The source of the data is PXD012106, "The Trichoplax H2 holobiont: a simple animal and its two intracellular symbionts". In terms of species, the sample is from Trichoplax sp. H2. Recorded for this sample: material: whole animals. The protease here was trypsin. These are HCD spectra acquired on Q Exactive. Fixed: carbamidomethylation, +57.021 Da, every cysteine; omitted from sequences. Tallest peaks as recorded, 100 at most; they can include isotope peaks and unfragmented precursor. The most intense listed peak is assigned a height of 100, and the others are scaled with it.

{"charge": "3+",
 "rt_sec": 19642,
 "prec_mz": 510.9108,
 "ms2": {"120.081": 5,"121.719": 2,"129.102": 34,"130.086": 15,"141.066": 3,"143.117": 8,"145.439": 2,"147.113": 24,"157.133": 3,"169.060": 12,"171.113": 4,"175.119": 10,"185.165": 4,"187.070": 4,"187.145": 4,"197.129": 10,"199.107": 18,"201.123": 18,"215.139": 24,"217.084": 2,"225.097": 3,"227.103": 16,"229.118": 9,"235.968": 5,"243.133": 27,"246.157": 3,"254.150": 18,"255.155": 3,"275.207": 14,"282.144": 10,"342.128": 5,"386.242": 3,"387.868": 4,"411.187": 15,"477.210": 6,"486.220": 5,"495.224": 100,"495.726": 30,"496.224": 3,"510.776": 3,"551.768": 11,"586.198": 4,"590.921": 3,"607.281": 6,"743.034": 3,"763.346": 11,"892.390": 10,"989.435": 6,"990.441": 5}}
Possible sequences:
- EGLELPEDEDEKK | 0.99
Modifications: none
Chemical formula: C64H103N15O28
Explained intensity: 78%
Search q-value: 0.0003
Protein: Hsp90 (TRIADDRAFT_57068, B3S0J1)
Location: 539-551
Measured neutral mass: 1529.711 Da
What each peak is: y1-18 = 129.102, y1-17 = 130.086, internal GL-28 = 143.117, y1 = 147.113, b2-18 = 169.060, internal GL = 171.113, b2 = 187.070, internal PE-28 = 199.107, internal LE-28 = 215.139, internal PE = 227.103, internal LE = 243.133, y2 = 275.207, b3-18 = 282.144, internal PED = 342.128, y3-18 = 386.242, b4-18 = 411.187, y8-18^2 = 486.220, y8^2 = 495.224, y8^2 iso1 = 495.726, y8^2 iso2 = 496.224, y9^2 = 551.768, internal PEDED = 586.198, y10-18^2 = 607.281, y6 = 763.346, y7 = 892.390, y8 = 989.435, y8 iso1 = 990.441